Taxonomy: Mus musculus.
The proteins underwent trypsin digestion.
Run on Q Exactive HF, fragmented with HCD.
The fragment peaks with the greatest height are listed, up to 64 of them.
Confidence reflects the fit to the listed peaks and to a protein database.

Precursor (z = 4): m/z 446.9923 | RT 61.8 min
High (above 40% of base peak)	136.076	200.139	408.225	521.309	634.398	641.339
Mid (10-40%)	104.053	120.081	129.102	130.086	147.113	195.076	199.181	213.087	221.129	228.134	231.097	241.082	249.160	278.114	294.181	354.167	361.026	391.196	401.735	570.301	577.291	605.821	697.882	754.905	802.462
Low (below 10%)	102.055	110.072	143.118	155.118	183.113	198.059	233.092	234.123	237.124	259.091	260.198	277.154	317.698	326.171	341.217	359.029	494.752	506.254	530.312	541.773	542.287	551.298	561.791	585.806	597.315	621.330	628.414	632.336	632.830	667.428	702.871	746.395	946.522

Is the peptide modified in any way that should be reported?
No modification to report.

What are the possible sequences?
LYNIAAPSRSFRDFK - 99%

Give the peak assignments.
147.113,y1
294.181,y2
570.301,y9++
605.821,y10++
641.339,y11++
697.882,y12++
754.905,y13++
277.154,b2
391.196,b3
746.395,b13++
129.102,y1-H2O
130.086,y1-NH3
561.791,y9-NH3++
597.315,y10-NH3++
632.336,y11-H2O++
632.830,y11-NH3++
249.160,a2
200.139,internal-NI-CO
228.134,internal-NI
278.114,internal-YN
120.081,immonium F
136.076,immonium Y

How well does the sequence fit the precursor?
Theoretical m/z 446.9915; mass error +1.8 ppm.

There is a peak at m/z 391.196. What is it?
At m/z 391.196 the ion is b3, which denotes the first 3 residues (LYN), charge 1+.

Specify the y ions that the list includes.
y1, y2, y9, y10, y11, y12 and y13.

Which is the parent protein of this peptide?
Lysophosphatidylserine lipase ABHD12 (Abhd12, Q99LR1), residues 344 to 358.